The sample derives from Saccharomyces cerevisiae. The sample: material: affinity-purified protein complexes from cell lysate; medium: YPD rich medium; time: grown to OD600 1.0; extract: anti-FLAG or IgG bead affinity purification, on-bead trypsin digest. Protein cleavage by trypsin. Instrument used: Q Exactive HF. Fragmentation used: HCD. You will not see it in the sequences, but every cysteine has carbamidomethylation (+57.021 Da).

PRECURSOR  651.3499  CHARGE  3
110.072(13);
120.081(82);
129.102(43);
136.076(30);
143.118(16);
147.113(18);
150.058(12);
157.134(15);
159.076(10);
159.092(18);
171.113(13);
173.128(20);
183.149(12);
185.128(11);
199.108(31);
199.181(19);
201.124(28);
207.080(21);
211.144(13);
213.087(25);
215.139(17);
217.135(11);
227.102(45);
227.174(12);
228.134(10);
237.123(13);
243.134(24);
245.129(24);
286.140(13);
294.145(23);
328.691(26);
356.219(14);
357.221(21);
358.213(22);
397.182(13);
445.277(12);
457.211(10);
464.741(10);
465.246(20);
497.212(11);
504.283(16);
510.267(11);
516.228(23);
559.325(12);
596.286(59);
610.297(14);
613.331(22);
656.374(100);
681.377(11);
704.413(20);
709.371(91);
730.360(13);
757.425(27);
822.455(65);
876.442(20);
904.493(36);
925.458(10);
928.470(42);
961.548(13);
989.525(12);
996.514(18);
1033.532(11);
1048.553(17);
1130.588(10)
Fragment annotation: 656.374 y6; 709.371 b6; 120.081 imm(F); 822.455 b7; 596.286 b5; 227.102 PE internal; 129.102 y1-H2O; 904.493 y8; 199.108 TP internal; 757.425 y7; 328.691 y6(2+); 613.331 y11-H2O(2+); 465.246 b4; 199.181 II-CO internal; 147.113 y1; 1048.553 b9; 397.182 PNAN internal; 110.072 imm(H); 211.144 IP internal; 171.113 TP-CO internal; 183.149 IP-CO internal; 559.325 y5; 227.174 II internal; 445.277 y4; 681.377 a6; 510.267 PNANL internal; 1033.532 y9; 1130.588 y10; 228.134 NL internal
Candidates, best first:
1. VIDHMIIPEFTPNANLK: high, 99%
PTMs: none | Bonds covered: 11 of 16 | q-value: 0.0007 | Observed mass: 1951.028 Da | Specificity: one end was not made by the enzyme | Residues whose order the peaks leave open: V1-H4, A14-L16